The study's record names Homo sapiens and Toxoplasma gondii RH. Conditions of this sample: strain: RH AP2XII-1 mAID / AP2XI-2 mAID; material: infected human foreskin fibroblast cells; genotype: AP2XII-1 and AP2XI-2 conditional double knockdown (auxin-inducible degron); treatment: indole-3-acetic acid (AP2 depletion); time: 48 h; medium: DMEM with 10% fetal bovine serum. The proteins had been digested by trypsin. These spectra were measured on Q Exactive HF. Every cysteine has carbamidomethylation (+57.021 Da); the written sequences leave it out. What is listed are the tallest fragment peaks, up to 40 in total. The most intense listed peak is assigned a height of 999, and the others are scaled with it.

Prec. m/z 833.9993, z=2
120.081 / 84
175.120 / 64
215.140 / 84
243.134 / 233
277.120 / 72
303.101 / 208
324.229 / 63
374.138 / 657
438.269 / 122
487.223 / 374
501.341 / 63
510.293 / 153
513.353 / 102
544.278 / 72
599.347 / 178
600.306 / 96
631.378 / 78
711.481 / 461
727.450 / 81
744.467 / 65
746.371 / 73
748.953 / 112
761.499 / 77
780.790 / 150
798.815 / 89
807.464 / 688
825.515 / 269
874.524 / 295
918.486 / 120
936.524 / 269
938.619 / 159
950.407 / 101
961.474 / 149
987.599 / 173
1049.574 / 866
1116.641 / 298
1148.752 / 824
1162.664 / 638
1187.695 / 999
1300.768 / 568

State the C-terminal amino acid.
R, arginine.

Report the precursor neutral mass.
1665.984 Da, from (m/z − 1.00728) × 2.

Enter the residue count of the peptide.
Residues: 15.

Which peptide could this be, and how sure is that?
* VAPVLAEIFKPLVDR	0.99

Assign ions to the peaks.
175.120 is y1, 599.347 is y5, 727.450 is y6, 874.524 is y7, 987.599 is y8, 1116.641 is y9, 1187.695 is y10, 1300.768 is y11, 748.953 is y13²⁺, 631.378 is b12-NH3²⁺, 510.293 is int PVLAE, 120.081 is Imm-F

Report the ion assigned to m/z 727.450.
That's y6 at m/z 727.450, in other words the last 6 residues (KPLVDR), charge 1+.

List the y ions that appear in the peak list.
y1, y5, y6, y7, y8, y9, y10, y11 and y13.

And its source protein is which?
Aldehyde dehydrogenase (TGVEG_264000, V4ZHL4, Toxoplasma gondii), residues 238 to 252 (not unique: other genes encoding it, 1).